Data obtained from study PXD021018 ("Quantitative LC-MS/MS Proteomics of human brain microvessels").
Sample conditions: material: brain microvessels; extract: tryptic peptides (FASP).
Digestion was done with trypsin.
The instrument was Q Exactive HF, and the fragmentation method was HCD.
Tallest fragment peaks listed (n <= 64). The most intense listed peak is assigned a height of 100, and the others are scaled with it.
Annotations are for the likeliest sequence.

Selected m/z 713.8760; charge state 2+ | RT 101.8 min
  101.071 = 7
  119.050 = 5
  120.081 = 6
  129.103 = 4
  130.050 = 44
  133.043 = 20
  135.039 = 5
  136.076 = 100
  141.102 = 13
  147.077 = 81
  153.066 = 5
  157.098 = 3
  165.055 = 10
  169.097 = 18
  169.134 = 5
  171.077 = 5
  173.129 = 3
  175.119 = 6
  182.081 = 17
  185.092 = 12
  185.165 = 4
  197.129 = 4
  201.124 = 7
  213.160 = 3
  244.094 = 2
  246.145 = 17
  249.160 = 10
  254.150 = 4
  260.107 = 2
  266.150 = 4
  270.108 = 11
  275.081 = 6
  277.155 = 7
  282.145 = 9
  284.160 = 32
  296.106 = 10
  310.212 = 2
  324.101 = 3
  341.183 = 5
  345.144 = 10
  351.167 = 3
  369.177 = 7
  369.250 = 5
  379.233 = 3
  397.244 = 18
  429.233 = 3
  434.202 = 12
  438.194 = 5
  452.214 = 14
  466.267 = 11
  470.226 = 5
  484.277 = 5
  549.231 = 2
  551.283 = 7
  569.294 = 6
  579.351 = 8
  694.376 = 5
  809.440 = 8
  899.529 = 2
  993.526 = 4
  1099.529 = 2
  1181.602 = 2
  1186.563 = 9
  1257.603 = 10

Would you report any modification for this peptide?
Negative.

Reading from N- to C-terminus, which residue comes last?
The residue is glutamine (Q).

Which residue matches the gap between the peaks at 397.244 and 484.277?
It works out to 87.033, which fits serine (S) (residue mass 87.032).

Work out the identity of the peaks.
imm Q 101.071; y1-17 130.050; y1 147.077; a2 157.098; b2 185.092; y2 246.145; b3-18 266.150; int PPS 282.145; b3 284.160; int PVI 310.212; int PPSS 369.177; a4 369.250; b4-18 379.233; b4 397.244; int ISID 429.233; b5-18 466.267; int PPSST 470.226; b5 484.277; int PPSSTV 569.294; b6-18 579.351; b7-18 694.376; b8 809.440; b10 993.526; b12 1181.602

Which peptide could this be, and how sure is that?
SPVISIDPPSSTVQ
Reliability: 99%

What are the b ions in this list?
b2, b3, b4, b5, b8, b10 and b12.

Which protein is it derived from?
Basement membrane-specific heparan sulfate proteoglycan core protein (HSPG2, P98160), residues 3021 to 3034.

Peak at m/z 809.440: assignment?
That's b8 at m/z 809.440, in other words the first 8 residues (SPVISIDP), charge 1+.